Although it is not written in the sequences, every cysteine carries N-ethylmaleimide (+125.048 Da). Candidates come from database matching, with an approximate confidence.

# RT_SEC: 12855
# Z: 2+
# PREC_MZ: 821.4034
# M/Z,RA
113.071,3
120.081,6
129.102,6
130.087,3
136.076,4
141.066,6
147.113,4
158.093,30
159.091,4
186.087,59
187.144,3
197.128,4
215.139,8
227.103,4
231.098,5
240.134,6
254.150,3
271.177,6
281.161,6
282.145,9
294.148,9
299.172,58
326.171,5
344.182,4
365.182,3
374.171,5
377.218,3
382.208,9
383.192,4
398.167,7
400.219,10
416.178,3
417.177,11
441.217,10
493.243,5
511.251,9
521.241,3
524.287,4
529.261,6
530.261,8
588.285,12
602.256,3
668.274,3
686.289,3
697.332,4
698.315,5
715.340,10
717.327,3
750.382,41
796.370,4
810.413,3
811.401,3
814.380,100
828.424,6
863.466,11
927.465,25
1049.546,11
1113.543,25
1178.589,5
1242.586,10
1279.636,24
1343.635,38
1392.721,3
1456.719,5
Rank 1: NAITEWLPEFFM[Oxidation]K
Reliability: 99%
Modifications: oxidation on M12
Elemental formula: C78H112N16O21S
Monoisotopic mass: 1640.7909 Da
Share of listed intensity explained: 93%
Bond coverage: 11 of 12
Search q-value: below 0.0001
From protein: protein O-GlcNAcase (Oga, Q9VDC9)
Taxon: Drosophila melanogaster
Measured neutral mass: 1640.792 Da
Peak annotations: 120.081 is F immonium; 129.102 is y1-18; 130.087 is y1-17; 147.113 is y1; 158.093 is a2; 159.091 is W immonium; 186.087 is b2; 187.144 is int. IT-28; 197.128 is int. IT-18; 215.139 is int. IT; 227.103 is int. PE; 231.098 is int. TE; 271.177 is a3; 281.161 is b3-18; 282.145 is b3-17; 294.148 is y2; 299.172 is b3; 326.171 is int. ITE-18; 344.182 is int. ITE; 374.171 is int. PEF; 377.218 is y3-64; 382.208 is b4-18; 383.192 is b4-17; 400.219 is b4; 417.177 is int. TEW; 441.217 is y3; 511.251 is b5-18; 521.241 is int. PEFF; 524.287 is y4-64; 529.261 is b5; 530.261 is int. ITEW; 588.285 is y4; 668.274 is int. PEFFM[Oxidation]; 697.332 is b6-18; 698.315 is b6-17; 715.340 is b6; 717.327 is y5; 750.382 is y6-64; 796.370 is y6-18; 810.413 is b7-18; 811.401 is b7-17; 814.380 is y6; 828.424 is b7; 863.466 is y7-64; 927.465 is y7; 1049.546 is y8-64; 1113.543 is y8; 1178.589 is y9-64; 1242.586 is y9; 1279.636 is y10-64; 1343.635 is y10; 1392.721 is y11-64; 1456.719 is y11

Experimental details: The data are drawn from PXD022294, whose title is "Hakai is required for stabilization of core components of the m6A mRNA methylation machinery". The sample was obtained from Drosophila melanogaster. Recorded for this sample: strain: S2R+; material: cells; genotype: control knockdown (lacZ dsRNA). The digesting enzyme was trypsin. Instrument = Q Exactive Plus; fragmentation = HCD.